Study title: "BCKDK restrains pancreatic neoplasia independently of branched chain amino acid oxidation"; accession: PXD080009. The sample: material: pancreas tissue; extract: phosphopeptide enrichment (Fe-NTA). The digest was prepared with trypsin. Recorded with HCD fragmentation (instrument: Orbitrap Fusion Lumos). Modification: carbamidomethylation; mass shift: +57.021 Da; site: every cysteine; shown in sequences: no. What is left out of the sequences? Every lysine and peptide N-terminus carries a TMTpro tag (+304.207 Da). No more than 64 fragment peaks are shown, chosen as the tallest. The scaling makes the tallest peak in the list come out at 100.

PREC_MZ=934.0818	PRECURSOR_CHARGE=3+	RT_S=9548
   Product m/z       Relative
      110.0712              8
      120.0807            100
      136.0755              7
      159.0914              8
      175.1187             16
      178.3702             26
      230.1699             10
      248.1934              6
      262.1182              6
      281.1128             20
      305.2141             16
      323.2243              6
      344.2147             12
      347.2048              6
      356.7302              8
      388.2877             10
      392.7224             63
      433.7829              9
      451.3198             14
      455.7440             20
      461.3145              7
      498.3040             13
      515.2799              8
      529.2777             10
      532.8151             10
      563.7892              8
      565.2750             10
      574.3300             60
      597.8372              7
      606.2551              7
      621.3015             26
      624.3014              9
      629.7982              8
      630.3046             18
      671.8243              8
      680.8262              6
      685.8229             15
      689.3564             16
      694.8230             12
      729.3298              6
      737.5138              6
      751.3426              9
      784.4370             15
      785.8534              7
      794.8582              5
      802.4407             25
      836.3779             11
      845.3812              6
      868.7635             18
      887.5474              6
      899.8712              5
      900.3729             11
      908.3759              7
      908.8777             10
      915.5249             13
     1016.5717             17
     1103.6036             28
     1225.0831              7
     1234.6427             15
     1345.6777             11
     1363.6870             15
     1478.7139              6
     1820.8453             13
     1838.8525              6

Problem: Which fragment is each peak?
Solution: 175.1187 -> y1, 347.2048 -> y3, 574.3300 -> y5, 689.3564 -> y6, 802.4407 -> y7, 915.5249 -> y8, 1016.5717 -> y9, 1103.6036 -> y10, 1234.6427 -> y11, 1363.6870 -> y12, 1478.7139 -> y13, 461.3145 -> b1, 784.4370 -> b4, 392.7224 -> b4++, 1345.6777 -> y12-H2O, 455.7440 -> b6-H3PO4++, 529.2777 -> b7-H3PO4++, 110.0712 -> imm(H), 120.0807 -> imm(F), 305.2141 -> whole tag

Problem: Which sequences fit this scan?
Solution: RHADGS[Phospho]FS[Phospho]DEMSTILDNLATR
Probability: 98%